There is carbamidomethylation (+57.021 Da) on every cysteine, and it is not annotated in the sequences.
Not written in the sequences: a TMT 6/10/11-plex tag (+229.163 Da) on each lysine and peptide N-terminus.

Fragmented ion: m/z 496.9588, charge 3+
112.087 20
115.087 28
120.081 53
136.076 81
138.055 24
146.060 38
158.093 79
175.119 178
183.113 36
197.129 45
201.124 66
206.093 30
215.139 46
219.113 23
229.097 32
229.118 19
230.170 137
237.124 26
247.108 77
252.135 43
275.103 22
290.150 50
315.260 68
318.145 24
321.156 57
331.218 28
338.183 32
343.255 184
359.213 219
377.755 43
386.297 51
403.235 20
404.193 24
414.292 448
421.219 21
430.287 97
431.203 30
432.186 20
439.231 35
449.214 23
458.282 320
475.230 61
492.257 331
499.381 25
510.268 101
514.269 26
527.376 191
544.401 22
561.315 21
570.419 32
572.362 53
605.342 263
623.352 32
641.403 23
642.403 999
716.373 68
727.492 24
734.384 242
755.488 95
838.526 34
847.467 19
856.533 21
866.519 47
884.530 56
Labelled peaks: no assignments
Peptide call: unidentified

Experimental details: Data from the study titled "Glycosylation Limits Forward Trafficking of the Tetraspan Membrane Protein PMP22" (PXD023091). The sample was obtained from Homo sapiens. Digest: trypsin. Precursor fragmentation: HCD.